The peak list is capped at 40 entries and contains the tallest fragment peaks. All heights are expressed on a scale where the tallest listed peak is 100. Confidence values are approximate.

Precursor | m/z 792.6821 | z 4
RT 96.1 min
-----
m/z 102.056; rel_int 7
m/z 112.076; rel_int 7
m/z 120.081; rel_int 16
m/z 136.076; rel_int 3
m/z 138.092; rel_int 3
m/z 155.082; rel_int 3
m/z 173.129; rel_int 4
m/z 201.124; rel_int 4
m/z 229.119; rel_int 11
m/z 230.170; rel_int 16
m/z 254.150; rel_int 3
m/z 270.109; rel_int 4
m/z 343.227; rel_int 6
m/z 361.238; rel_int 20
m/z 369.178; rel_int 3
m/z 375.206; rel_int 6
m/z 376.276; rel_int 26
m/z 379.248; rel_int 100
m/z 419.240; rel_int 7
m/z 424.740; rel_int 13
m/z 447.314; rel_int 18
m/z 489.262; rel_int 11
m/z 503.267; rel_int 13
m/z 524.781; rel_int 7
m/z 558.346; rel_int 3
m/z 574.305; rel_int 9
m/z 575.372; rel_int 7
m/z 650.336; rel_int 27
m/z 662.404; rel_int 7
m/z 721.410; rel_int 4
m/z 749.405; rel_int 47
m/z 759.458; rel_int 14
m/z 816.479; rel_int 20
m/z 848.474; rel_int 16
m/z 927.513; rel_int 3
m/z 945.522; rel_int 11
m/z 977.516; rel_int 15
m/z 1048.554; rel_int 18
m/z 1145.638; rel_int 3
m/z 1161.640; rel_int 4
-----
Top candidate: [+229.1629]-SADFVVEAIGTEVGTLGFSIEGPSQAK[+229.1629]
P(correct): 99%
Molecular formula: C136[13C]8H229N31[15N]2O46; Monoisotopic mass: 3166.6804 Da; Share of listed intensity explained: 61%; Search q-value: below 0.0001; Source protein: Filamin-C (Flnc, Q8VHX6); Residues: 590-616; Observed mass: 3166.699 Da; Stretches of unproven order: S1-D3, G10-F18, S19-I20
Fragment assignments:
376.276 → y1
447.314 → y2
575.372 → y3
662.404 → y4
759.458 → y5
816.479 → y6
945.522 → y7
1145.638 → y9
503.267 → b3
650.336 → b4
749.405 → b5
848.474 → b6
977.516 → b7
1048.554 → b8
1161.640 → b9
558.346 → y3-NH3
927.513 → y7-H2O
721.410 → a5
155.082 → int. GP
173.129 → int. SI-CO
201.124 → int. SI
229.119 → int. VE
102.056 → imm(E)
120.081 → imm(F)
230.170 → intact tag

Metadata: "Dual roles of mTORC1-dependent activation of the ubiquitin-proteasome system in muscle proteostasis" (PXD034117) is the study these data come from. Sampled organism(s): Mus musculus. Recorded for this sample: material: skeletal muscle. Digestion enzyme: trypsin. Analysis was carried out on Q Exactive HF.